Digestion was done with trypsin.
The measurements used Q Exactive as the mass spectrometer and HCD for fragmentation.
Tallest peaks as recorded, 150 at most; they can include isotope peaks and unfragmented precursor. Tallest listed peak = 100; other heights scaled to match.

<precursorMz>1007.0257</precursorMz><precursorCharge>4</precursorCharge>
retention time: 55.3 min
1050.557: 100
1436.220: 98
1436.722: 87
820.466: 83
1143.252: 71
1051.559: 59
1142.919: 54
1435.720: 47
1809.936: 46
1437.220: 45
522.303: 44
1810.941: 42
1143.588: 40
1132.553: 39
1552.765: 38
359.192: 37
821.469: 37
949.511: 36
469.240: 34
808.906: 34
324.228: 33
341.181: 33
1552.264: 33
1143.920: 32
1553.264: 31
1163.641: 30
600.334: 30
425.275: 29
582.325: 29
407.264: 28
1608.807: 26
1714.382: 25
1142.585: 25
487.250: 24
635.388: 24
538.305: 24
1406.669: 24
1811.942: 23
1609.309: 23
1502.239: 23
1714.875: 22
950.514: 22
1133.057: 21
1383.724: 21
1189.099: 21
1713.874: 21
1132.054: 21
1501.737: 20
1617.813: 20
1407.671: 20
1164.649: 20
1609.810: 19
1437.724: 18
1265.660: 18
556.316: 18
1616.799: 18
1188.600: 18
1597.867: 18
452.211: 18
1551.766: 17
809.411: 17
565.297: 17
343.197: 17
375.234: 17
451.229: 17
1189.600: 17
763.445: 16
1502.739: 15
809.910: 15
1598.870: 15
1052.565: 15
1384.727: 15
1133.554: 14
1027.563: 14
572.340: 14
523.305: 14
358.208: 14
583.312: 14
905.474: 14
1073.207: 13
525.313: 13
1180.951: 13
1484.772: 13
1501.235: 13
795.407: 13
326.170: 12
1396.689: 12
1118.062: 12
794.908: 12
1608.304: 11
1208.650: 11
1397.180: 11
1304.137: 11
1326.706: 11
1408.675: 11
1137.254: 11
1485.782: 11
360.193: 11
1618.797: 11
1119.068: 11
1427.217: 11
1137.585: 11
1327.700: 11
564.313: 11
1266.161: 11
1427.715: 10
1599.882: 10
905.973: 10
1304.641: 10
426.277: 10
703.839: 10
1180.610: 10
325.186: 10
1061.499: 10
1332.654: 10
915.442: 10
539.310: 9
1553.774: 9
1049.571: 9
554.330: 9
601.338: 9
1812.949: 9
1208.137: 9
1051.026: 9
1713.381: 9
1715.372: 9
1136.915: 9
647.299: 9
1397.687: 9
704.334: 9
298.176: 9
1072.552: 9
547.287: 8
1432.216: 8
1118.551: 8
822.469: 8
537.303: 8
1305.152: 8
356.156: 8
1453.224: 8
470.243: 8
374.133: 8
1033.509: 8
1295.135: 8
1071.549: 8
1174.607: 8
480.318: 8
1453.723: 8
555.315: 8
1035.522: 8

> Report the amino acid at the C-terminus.
It is arginine (R).

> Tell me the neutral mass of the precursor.
4024.074 Da, which is the difference m/z − 1.00728 multiplied by 4.

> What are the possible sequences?
GSITQIPILTMPEDDRTHPIPDLTGYITEGQIFLSR
Est. probability: 99%

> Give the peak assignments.
int. IPI 324.228, int. ITQ-H2O 325.186, int. IPD 326.170, b4-H2O 341.181, int. ITQ 343.197, y3-NH3 358.208, b4 359.192, b4 M+1 360.193, y3 375.234, int. PILT 425.275, int. PILT M+1 426.277, b5-H2O 469.240, b5-H2O M+1 470.243, b5 487.250, y4 522.303, y4 M+1 523.305, int. PILTM 556.316, a6 572.340, y10 2+ 582.325, b6-NH3 583.312, b6 600.334, b6 M+1 601.338, y5 635.388, int. PDLTGY 647.299, y6 763.445, y7 820.466, y7 M+1 821.469, y7 M+2 822.469, y16 2+ 905.474, y16 2+ M+1 905.973, y8 949.511, y8 M+1 950.514, y9 1050.557, y9 M+1 1051.559, y9 M+2 1052.565, y30 3+ 1142.585, y30 3+ M+1 1142.919, y30 3+ M+2 1143.252, y30 3+ M+3 1143.588, y10 1163.641, y10 M+1 1164.649, y11 1326.706, y11 M+1 1327.700, y12 1383.724, y12 M+1 1384.727, y25-NH3 2+ 1427.217, y25-NH3 2+ M+1 1427.715, y25 2+ 1435.720, y25 2+ M+1 1436.220, y25 2+ M+2 1436.722, y25 2+ M+3 1437.220, y13 1484.772, y13 M+1 1485.782, y26 2+ 1501.235, y26 2+ M+1 1501.737, y26 2+ M+2 1502.239, y26 2+ M+3 1502.739, y27 2+ 1551.766, y27 2+ M+1 1552.264, y27 2+ M+2 1552.765, y27 2+ M+3 1553.264, y14 1597.867, y14 M+1 1598.870, y14 M+2 1599.882, y28 2+ 1608.304, y28 2+ M+1 1608.807, y28 2+ M+2 1609.309, y28 2+ M+3 1609.810, y30 2+ 1713.381, y30 2+ M+1 1713.874, y30 2+ M+2 1714.382, y30 2+ M+3 1714.875, y16 1809.936, y16 M+1 1810.941, y16 M+2 1811.942, y16 M+3 1812.949

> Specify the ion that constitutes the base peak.
Ion: y9. m/z: 1050.557. Corresponds to the last 9 residues (TEGQIFLSR), charge 1+.